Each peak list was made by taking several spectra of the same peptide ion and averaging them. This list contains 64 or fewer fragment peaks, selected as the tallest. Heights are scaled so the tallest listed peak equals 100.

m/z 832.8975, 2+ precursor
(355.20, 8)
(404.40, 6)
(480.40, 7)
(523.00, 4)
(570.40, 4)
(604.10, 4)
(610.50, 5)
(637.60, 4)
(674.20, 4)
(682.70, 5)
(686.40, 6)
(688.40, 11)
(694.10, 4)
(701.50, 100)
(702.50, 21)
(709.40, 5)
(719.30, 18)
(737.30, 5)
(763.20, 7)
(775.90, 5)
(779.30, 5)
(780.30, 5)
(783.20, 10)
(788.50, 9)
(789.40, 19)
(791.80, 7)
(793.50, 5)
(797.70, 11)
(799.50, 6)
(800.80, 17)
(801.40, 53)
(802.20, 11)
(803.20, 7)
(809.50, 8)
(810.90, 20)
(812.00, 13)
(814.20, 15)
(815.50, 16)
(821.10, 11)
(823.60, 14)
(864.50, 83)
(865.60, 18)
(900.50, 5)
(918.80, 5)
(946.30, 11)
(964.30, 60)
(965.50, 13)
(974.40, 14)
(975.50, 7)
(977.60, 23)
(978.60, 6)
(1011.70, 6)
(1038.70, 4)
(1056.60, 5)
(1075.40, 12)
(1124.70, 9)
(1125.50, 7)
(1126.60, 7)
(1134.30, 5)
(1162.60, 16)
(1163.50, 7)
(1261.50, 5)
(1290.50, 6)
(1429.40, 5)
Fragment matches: 404.40 [y4] | 701.50 [y7] | 864.50 [y8] | 977.60 [y9] | 1124.70 [y10] | 694.10 [y12++] | 688.40 [b5] | 801.40 [b6] | 964.30 [b7] | 1261.50 [b10] | 702.50 [y7 isotope] | 865.60 [y8 isotope] | 978.60 [y9 isotope] | 1125.50 [y10 isotope]
First choice: DYDM[Oxidation]FLYPSLSVAK (firm)
Molecular formula: C77H113N15O24S
Explained intensity: 49%
Backbone bonds with an ion: 6 of 13
Protein match: Probable cystathionine gamma-synthase (SPBC15D4.09c, O74314)
Protein positions: 84-97

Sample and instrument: The origin of the sample is Schizosaccharomyces pombe. Fragmentation = CID. The fragment scans are low resolution (about ±0.5 m/z).